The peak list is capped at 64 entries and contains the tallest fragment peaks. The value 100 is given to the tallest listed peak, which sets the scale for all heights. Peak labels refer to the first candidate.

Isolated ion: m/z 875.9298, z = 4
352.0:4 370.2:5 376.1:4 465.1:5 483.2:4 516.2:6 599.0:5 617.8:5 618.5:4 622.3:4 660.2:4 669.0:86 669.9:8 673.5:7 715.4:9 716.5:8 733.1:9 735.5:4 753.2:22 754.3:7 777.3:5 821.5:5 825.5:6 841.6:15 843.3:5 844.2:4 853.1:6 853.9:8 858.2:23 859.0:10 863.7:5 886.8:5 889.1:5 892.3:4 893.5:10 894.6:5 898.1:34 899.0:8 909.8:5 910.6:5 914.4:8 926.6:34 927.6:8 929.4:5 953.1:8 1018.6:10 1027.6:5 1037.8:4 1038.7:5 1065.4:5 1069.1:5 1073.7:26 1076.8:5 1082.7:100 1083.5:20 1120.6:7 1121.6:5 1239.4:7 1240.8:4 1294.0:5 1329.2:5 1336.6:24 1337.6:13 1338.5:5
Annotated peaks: y4 at 516.2, y12^2 at 669.0, y6 at 715.4, y13^2 or b10-H2O^2 at 733.1, b12^2 at 841.6, y7 at 843.3, b13^2 at 898.1, y8 at 914.4, b14^2 at 926.6, b16^2 at 1018.6, y9 at 1027.6, b17-H2O^2 at 1073.7, b17^2 at 1082.7, b22^2 at 1329.2, y12 at 1336.6, y12 13C at 1337.6
Likeliest peptide: (+229.16)-DYLGDFIEHYAQLGPSQPPDLAQAQDEPR as its M+1 isotope, high, 90%
Mods: a TMT 6/10/11-plex tag on the N-terminus
Chemical formula: C153[13C]4H232N39[15N]O51
Monoisotopic mass: 3498.6895 Da
Organism: Homo sapiens
Measured neutral mass: 3499.690 Da (M+1 peak)

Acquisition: Sample: Homo sapiens. Proteolytic enzyme: trypsin. Instrument: Orbitrap Fusion, CID. Fragment masses are of low resolution, good to about 0.5 m/z.